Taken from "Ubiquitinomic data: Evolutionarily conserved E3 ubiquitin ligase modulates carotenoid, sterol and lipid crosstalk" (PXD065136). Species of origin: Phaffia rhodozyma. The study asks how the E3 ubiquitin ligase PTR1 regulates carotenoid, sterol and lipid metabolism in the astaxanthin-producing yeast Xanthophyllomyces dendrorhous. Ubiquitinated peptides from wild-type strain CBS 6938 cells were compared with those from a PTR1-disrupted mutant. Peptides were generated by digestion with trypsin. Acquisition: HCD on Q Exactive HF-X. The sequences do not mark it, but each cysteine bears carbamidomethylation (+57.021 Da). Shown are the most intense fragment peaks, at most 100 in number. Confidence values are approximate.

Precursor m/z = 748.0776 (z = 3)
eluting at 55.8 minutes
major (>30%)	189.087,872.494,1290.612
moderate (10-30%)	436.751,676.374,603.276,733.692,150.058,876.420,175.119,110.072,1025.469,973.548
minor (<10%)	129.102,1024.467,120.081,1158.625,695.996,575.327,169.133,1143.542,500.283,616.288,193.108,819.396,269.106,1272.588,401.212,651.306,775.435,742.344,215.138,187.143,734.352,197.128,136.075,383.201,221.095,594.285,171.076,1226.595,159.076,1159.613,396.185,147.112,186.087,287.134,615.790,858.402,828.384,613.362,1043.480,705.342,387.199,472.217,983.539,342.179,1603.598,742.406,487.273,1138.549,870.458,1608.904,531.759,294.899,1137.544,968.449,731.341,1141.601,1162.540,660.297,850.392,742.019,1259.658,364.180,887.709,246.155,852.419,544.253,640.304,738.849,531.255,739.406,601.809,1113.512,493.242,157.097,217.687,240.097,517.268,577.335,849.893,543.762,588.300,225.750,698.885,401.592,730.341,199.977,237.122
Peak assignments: 175.12: y1, 246.16: y2, 575.33: y4, 676.37: y5, 775.44: y6, 872.49: y7, 436.75: y7^2, 973.55: y8, 487.27: y8^2, 1158.63: y10, 1259.66: y11, 159.08: b2, 401.21: b3, 500.28: b4, 613.36: b5, 742.41: b6, 870.46: b7, 983.54: b8, 1141.60: b10, 383.20: b3-H2O, 287.13: internal TGQ
Leading candidate: ASK(+114.04)VLEQLTGQTPVTSK(+114.04)AR
Est. probability: 90%
Calculated monoisotopic mass: 2241.2077 Da
Error: +1.5 ppm
Share of listed intensity explained: 28%
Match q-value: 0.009
Organism: Phaffia rhodozyma
Stretches of unproven order: A1-S2, S16-K17